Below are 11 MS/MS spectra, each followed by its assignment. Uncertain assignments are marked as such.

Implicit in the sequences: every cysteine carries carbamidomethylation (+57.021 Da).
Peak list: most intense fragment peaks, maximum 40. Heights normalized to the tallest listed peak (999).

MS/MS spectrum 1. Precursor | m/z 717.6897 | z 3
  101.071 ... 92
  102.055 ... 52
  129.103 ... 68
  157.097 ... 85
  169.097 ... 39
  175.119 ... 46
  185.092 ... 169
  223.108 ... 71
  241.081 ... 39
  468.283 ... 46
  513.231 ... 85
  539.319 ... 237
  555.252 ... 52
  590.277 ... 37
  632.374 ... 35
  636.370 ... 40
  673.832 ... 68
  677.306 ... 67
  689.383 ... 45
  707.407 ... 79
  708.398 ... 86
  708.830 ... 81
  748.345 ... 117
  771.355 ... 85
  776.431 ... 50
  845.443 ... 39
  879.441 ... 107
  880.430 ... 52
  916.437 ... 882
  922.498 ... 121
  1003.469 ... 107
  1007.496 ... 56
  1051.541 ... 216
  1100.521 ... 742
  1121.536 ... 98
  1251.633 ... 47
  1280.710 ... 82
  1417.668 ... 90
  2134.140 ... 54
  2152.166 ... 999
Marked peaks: 101.071 immonium Q; 102.055 immonium E; 129.103 y1-H2O; 157.097 int. PS-CO; 169.097 int. AP; 185.092 int. PS; 468.283 b5; 513.231 int. PASQE; 539.319 b6; 590.277 y6; 636.370 b7; 677.306 y7; 707.407 b8; 748.345 y8; 776.431 b9-H2O; 916.437 y10; 922.498 b10; 1003.469 y11; 1051.541 b11; 1100.521 y12
Proposed peptide: VPSALAPASQEPSPAASAEADGK
P(correct): 98%
Modifications: none
Theoretical neutral mass: 2150.0491 Da
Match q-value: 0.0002
From protein: Dynamin-1-like protein (DNM1L, O00429)
Order not shown by the fragments: V1-L5, S9-Q10, P14-A15, A18-K23

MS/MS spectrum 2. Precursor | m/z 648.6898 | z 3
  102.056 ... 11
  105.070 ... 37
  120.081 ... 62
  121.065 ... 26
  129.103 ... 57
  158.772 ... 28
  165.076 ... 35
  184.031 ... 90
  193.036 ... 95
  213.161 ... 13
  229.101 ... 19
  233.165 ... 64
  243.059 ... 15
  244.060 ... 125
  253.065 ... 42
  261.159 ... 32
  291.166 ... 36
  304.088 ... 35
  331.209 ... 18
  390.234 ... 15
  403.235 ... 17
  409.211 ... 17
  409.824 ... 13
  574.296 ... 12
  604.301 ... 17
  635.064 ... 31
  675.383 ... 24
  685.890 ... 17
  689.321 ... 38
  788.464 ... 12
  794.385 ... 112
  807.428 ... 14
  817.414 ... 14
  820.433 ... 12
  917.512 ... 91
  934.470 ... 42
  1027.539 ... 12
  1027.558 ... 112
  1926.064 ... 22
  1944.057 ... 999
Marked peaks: 102.056 immonium E; 331.209 y3; 409.211 y8++; 574.296 y6; 675.383 b5; 685.890 b11++; 689.321 y7; 788.464 b6; 807.428 b14++; 817.414 y8; 917.512 b7; 1027.558 y10; 1944.057 precursor
Proposed peptide: RLEIYLEPLKDAGDGVR
P(correct): 90%
Modifications: none
Theoretical neutral mass: 1943.0476 Da
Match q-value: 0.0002
From protein: Protrudin (ZFYVE27, Q5T4F4)
Order not shown by the fragments: R1-Y5, P8-L9, A12-D14, G15-R17

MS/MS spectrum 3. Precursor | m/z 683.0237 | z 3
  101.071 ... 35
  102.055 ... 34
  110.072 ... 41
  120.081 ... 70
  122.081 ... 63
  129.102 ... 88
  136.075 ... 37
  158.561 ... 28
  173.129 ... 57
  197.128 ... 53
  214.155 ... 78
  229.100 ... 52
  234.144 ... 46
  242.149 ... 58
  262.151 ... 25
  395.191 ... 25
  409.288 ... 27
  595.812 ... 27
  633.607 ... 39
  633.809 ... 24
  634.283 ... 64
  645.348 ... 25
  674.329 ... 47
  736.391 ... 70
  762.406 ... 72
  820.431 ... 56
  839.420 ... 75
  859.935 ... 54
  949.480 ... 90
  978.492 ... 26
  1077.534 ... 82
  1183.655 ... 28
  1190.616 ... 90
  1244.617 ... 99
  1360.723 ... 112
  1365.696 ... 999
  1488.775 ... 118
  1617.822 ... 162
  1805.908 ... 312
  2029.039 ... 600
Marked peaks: 101.071 a1; 102.055 immonium E; 129.102 y1-H2O; 214.155 a2; 234.144 y2; 242.149 b2; 595.812 y10++; 645.348 y11++; 736.391 y13-NH3++; 820.431 y7; 839.420 b8-H2O; 859.935 y15++; 949.480 y8; 1077.534 y9; 1190.616 y10; 1360.723 y12; 1488.775 y13; 1617.822 y14; 1805.908 y16
Proposed peptide: QLSTEQAVLQESLEKESK
P(correct): 99%
Modifications: none
Theoretical neutral mass: 2046.0481 Da
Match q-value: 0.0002
From protein: Microtubule-associated tumor suppressor 1 (MTUS1, Q9ULD2)
Order not shown by the fragments: Q1-L2, S12-E16, S17-K18

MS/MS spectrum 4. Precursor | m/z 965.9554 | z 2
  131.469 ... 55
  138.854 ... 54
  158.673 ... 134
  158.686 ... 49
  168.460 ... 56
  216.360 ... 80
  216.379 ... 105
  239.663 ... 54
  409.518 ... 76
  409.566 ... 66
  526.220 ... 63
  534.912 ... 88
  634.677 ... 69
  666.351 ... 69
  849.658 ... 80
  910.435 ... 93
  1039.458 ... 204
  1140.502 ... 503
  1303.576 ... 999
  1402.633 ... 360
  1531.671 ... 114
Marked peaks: 666.351 y6; 1039.458 y9; 1140.502 y10; 1303.576 y11; 1402.633 y12; 1531.671 y13
Proposed peptide: GAISAEVYTEEDAASYVR
P(correct): 90%
Modifications: none
Theoretical neutral mass: 1929.8956 Da
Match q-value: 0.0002
From protein: cAMP-dependent protein kinase type I-alpha regulatory subunit (PRKAR1A, P10644)
Order not shown by the fragments: G1-A5, E10-D12, A13-R18

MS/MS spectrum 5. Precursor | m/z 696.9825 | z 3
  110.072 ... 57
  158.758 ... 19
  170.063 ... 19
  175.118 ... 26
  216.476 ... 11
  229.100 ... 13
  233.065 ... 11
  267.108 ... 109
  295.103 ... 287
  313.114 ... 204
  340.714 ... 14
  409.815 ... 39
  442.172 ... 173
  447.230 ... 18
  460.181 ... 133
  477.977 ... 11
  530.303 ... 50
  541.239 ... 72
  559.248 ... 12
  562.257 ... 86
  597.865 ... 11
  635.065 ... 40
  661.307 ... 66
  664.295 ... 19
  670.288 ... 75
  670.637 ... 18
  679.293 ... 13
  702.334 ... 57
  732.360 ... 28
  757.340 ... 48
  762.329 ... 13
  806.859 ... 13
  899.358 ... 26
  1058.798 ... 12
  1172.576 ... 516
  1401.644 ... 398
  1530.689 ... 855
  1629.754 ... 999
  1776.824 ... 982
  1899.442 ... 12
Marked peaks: 175.118 y1; 562.257 y10++; 757.340 y13-NH3++; 1530.689 y13; 1629.754 y14
Proposed peptide: SEDQVFM[Oxidation]IDSKCESGKGR
P(correct): 60%

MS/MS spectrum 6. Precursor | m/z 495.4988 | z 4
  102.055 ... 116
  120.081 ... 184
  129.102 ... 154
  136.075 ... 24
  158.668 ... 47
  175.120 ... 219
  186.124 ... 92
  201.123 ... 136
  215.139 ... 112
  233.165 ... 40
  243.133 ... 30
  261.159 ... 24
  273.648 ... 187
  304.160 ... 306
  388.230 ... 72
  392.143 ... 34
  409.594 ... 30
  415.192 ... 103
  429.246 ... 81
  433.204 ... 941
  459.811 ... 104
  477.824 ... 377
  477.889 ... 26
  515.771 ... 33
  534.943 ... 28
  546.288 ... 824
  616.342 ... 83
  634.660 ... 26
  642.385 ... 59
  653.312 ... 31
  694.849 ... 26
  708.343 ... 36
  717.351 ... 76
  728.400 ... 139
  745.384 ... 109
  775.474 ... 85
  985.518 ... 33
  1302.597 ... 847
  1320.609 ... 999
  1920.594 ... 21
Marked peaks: 102.055 a1; 120.081 immonium F; 175.120 y1; 215.139 a2; 243.133 b2; 273.648 y4++; 304.160 y2; 392.143 int. DEF; 415.192 y3-H2O; 433.204 y3; 546.288 y4; 708.343 b11-H2O++; 717.351 b11++; 1302.597 b10-H2O; 1320.609 b10
Proposed peptide: ELKKWDEFEDILEER
P(correct): 90%
Modifications: none
Theoretical neutral mass: 1977.9684 Da
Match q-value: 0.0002
From protein: Dihydroxyacetone phosphate acyltransferase (GNPAT, O15228)
Order not shown by the fragments: E1-L2, K3-D10

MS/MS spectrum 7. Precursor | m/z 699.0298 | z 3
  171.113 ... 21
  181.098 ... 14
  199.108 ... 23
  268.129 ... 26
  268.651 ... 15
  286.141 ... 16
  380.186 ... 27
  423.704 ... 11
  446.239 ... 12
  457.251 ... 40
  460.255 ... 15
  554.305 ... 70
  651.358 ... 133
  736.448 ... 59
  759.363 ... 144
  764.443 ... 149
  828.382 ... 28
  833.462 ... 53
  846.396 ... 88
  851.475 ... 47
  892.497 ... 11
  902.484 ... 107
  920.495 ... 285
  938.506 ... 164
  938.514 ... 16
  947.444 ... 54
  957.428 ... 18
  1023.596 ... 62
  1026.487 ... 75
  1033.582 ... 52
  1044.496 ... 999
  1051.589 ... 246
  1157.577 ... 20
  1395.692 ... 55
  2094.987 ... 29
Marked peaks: 171.113 int. TP-CO; 181.098 int. TP-H2O; 199.108 int. TP; 268.129 int. PTS-H2O; 268.651 b5-H2O++; 286.141 int. PTS; 380.186 y7++; 423.704 y8++; 457.251 b4; 460.255 y4; 554.305 b5; 651.358 b6; 736.448 a7; 759.363 y7; 764.443 b7; 828.382 y8-H2O; 833.462 b8-H2O; 846.396 y8; 851.475 b8; 920.495 b9-H2O; 938.506 b9; 947.444 y9; 1023.596 a10; 1026.487 y10-H2O; 1033.582 b10-H2O; 1044.496 y10; 1051.589 b10; 1157.577 y11
Proposed peptide: RAQTPPISSLPTSPSDEVGR
P(correct): 99%
Modifications: none
Theoretical neutral mass: 2094.0705 Da
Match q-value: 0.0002
From protein: Probable E3 ubiquitin-protein ligase HERC1 (HERC1, Q15751)
Order not shown by the fragments: R1-T4, P14-D16, E17-R20

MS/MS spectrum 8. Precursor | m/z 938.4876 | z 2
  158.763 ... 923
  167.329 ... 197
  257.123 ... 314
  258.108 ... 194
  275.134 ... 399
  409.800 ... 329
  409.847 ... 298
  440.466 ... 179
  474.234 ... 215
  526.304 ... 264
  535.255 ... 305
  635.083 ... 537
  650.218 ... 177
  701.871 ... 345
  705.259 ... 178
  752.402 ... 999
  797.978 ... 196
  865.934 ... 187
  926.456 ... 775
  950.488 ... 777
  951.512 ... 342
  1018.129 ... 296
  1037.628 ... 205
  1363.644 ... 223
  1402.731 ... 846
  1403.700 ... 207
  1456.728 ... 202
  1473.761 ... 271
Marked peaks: 257.123 y2-H2O; 258.108 y2-NH3; 275.134 y2; 474.234 y4; 526.304 b5; 701.871 b13++; 752.402 b7; 926.456 y8; 950.488 b9; 1402.731 b13; 1403.700 y13-H2O; 1456.728 b14-NH3; 1473.761 b14
Proposed peptide: LANRAPEPTPQQVAQQQ
P(correct): 90%
Modifications: none
Theoretical neutral mass: 1874.9599 Da
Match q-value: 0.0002
From protein: Chromodomain-helicase-DNA-binding protein 4 (CHD4, Q14839)
Order not shown by the fragments: L1-A5, P6-E7, P8-T9, P10-V13

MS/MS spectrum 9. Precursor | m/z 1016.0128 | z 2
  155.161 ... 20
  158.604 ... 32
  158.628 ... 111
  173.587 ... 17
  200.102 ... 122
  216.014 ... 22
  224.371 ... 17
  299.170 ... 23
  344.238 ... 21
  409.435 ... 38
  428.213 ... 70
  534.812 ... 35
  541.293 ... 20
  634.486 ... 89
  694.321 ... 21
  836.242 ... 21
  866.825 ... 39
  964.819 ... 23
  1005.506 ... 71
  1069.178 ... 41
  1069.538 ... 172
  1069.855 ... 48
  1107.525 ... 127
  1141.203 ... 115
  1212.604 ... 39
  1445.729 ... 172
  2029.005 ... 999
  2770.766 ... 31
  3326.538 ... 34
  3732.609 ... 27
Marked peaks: 200.102 b2; 299.170 b3; 428.213 b4; 541.293 b5
Proposed peptide: QAVELQRDRCLYHNTK
P(correct): 90%
Modifications: only the fixed ones
Theoretical neutral mass: 2030.0116 Da
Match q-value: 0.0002
From protein: WD repeat-containing protein 26 (WDR26, Q9H7D7)
Order not shown by the fragments: Q1-A2, Q6-K16

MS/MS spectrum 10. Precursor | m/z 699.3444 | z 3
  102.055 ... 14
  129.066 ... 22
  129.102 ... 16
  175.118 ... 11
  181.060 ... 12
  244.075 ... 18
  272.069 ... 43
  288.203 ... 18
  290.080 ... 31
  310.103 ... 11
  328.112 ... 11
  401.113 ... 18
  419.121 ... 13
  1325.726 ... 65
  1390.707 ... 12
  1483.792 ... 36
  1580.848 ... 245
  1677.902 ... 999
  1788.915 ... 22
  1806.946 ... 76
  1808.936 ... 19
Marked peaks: 102.055 a1; 129.066 int. AG; 175.118 y1; 272.069 b2-H2O; 288.203 y2; 290.080 b2; 401.113 b3-H2O; 419.121 b3; 1325.726 y13; 1483.792 y15; 1580.848 y16; 1677.902 y17; 1806.946 y18
Proposed peptide: ECEPPSAGAAVTARPGQEIR
P(correct): 90%
Modifications: only the fixed ones
Theoretical neutral mass: 2095.0117 Da
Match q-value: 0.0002
From protein: Endoplasmic reticulum junction formation protein lunapark (LNPK, Q9C0E8)
Order not shown by the fragments: E1-C2, S6-A7, G8-E18

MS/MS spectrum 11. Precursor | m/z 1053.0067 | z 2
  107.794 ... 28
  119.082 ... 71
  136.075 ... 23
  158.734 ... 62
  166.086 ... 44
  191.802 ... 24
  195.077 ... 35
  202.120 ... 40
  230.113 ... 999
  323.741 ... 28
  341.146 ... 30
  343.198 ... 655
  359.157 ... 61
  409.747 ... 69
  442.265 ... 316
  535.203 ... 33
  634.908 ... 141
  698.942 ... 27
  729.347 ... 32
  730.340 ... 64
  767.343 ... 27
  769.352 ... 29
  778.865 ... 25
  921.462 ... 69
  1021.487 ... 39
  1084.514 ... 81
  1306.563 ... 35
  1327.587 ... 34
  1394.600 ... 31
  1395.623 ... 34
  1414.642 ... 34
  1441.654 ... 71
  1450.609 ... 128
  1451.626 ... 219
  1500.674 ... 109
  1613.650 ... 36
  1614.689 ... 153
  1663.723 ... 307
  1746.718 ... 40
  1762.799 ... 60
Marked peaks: 136.075 immonium Y; 166.086 y1; 202.120 a2; 230.113 b2; 343.198 b3; 442.265 b4; 769.352 b13-H2O++; 921.462 y8; 1021.487 b9; 1084.514 y9; 1395.623 y12-H2O; 1500.674 y13; 1663.723 y14; 1762.799 y15
Proposed peptide: TQIVYSDDVYKENLVDGF
P(correct): 90%
Modifications: none
Theoretical neutral mass: 2104.0001 Da
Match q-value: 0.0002
From protein: Negative elongation factor E (NELFE, P18615)
Order not shown by the fragments: T1-Q2, S6-V9, K11-G17

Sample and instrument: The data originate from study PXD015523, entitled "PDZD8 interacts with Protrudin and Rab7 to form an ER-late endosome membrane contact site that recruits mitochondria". Material from Homo sapiens was analysed. DSP-crosslinked HCT116 lysates; antibody pull-down on protein G magnetic beads, on-column trypsin digestion, C18 StageTips; 50 cm PepMap column, 140 min gradient, Q Exactive Plus, data-dependent top-10 HCD; MaxQuant/Andromeda peak lists. Protein cleavage by trypsin. Spectra were acquired on Q Exactive Plus. These are deconvoluted peaks, so an ion of higher charge, the precursor included, can appear at its 1+ m/z.